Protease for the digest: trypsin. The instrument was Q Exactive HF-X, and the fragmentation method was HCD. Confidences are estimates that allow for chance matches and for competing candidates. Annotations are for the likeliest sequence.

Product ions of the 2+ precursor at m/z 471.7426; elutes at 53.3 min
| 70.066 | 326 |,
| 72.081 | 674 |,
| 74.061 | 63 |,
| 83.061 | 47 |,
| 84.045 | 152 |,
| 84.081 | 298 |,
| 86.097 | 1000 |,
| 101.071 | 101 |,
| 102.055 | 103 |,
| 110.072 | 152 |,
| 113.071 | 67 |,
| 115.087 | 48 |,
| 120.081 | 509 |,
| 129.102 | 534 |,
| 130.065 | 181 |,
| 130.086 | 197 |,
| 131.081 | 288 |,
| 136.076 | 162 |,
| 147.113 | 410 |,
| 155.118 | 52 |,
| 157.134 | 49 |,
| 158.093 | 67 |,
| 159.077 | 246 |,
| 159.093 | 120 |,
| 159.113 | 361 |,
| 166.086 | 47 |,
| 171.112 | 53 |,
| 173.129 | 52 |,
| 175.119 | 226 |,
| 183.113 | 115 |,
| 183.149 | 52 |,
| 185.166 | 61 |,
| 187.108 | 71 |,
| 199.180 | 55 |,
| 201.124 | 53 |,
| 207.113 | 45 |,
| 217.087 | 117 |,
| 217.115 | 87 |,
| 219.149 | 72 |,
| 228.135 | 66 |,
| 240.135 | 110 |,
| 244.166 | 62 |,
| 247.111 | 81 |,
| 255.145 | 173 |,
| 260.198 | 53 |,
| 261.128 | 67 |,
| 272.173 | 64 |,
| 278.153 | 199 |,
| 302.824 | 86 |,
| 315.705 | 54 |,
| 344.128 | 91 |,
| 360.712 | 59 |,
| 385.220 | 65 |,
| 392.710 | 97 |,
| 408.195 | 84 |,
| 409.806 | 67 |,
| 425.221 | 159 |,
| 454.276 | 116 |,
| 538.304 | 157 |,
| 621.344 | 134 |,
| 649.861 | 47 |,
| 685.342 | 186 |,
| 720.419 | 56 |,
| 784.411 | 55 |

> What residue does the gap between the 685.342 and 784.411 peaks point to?
The interval measures 99.069 and matches valine (V), residue mass 99.068.

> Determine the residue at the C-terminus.
Lysine, symbol K.

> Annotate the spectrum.
72.081: Imm-V, 84.081: Imm-K-NH3, 86.097: Imm-L/I, 120.081: Imm-F, 129.102: y1-H2O, 130.086: y1-NH3, 131.081: a2, 147.113: y1, 159.077: b2, 159.113: SV-CO internal, 187.108: SV internal, 240.135: b3-H2O, 247.111: VM(+15.99) internal, 261.128: y2-NH3, 278.153: y2, 360.712: y6-CH4SO²⁺, 392.710: y6²⁺, 408.195: y3-NH3, 425.221: y3, 538.304: y4, 621.344: y5-CH4SO, 685.342: y5, 784.411: y6

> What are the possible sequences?
ASVM(+15.99)LFMK
Confidence: 0.99